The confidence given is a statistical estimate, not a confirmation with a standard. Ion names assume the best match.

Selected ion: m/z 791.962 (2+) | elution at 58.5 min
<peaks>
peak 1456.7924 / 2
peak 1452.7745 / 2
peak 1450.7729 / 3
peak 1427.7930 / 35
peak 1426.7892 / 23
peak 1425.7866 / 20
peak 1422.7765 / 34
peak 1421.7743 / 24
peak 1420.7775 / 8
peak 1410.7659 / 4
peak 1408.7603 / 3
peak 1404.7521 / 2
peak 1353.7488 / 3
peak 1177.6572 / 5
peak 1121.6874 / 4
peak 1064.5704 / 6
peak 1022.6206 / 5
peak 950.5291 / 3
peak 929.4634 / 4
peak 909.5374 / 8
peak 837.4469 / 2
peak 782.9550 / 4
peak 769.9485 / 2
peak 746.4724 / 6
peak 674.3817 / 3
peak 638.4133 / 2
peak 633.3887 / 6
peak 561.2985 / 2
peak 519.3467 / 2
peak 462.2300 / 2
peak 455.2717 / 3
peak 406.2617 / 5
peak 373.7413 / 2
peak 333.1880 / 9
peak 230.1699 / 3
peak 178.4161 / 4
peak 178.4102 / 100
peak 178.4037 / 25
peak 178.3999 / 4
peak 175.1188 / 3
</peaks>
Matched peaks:
175.12,y1 +R
333.19,y3 +TG
462.23,y4 +E
561.30,y5 +V
674.38,y6 +L
837.45,y7 +Y
950.53,y8 +L
1064.57,y9 +N
1177.66,y10 +I
406.26,b1 +[+304.2071]-T
519.35,b2 +I
633.39,b3 +N
746.47,b4 +L
909.54,b5 +Y
1022.62,b6 +L
1121.69,b7 +V
782.96,p-H2O++
Possible sequences:
- [+304.2071]-TINLYLVETGR, probability 99%
Mods: a TMTpro tag on the N-terminus; Chemical formula: C65[13C]7H120N16[15N]2O21; Cleavages seen: 9 of 10; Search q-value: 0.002; From protein: ER membrane protein complex subunit 1 (EMC1, Q8N766); Neutral mass: 1581.909 Da; Specificity: one end was not made by the enzyme

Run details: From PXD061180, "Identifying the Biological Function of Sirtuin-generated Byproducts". The sample derives from Homo sapiens. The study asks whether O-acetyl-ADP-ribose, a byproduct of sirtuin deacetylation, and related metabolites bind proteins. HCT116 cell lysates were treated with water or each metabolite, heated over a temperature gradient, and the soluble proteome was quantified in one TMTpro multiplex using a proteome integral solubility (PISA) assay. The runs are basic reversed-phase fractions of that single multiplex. Recorded for this sample: strain: HCT116; material: cell lysate; extract: soluble fraction after 48-58 °C heat gradient; multiplexed treatments: water control, O-acetyl-ADP-ribose, ADP-ribose, nicotinamide, NAD, AMP (1 mM each). Digestion of the proteins employed trypsin. The spectra come from Orbitrap Fusion Lumos, and fragmentation was by HCD.